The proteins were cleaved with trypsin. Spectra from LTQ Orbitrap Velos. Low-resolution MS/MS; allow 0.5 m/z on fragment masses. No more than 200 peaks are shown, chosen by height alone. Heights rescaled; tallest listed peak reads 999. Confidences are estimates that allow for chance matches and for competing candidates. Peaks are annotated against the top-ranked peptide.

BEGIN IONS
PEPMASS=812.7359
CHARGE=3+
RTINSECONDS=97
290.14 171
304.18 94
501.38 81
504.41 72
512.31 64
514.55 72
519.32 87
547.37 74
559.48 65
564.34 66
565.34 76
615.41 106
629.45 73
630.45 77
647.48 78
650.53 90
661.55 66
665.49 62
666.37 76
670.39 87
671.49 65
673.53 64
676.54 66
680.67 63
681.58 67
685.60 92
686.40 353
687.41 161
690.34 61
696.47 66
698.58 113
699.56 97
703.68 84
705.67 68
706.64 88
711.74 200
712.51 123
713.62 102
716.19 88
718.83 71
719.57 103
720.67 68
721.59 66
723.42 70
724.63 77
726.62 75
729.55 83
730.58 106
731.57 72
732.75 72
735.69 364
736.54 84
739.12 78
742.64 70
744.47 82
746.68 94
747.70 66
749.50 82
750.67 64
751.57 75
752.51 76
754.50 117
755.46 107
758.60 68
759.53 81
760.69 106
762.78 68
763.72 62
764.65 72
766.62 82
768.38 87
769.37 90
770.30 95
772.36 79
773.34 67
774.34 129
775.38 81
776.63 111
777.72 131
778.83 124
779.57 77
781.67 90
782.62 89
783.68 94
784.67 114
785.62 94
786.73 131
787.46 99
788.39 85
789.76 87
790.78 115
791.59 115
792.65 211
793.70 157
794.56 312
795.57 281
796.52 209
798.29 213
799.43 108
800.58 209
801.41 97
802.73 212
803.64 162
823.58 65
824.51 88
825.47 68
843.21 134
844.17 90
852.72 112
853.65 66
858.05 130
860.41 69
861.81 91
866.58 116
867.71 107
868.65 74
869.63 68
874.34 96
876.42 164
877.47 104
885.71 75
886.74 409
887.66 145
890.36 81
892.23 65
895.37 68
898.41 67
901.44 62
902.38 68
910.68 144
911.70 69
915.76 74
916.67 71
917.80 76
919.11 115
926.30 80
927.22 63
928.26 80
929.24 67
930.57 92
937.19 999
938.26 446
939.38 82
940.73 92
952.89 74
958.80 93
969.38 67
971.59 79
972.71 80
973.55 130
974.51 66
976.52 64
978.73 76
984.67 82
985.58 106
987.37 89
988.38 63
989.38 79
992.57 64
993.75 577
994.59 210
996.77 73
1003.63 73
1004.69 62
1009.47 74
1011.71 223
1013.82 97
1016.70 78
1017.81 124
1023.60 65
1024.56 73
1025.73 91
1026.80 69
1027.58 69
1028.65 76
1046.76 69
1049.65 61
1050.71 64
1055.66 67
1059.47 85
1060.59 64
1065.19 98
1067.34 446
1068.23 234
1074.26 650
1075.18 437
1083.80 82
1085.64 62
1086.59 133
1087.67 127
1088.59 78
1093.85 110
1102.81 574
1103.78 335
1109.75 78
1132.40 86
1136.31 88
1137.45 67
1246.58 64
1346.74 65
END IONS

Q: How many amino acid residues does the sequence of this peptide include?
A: A total of 21 residues.

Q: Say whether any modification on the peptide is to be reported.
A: No.

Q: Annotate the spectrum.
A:
290.14: y2 +DR
686.40: y6
1023.60: y9 +LSH
650.53: y11^2 +YL
792.65: y13^2 +FH
843.21: y14^2 +T
886.74: y15^2 +S
937.19: y16^2 +T
993.75: y17^2 +L
1067.34: y18^2 +F
1102.81: y19^2 +A
735.69: y19^3
304.18: b3 +TMA
564.34: b5 +FL
752.51: b7 +TS
1074.26: b19^2
687.41: y6 iso1

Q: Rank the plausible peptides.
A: TMAFLTSTFHYLLSHPAIDDR
Match probability: 99%

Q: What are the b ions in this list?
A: b3, b5, b7 and b19.

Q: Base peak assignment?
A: m/z 937.19 corresponds to y16^2, i.e. the last 16 residues (TSTFHYLLSHPAIDDR), charge 2+.

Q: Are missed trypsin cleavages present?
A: No, none.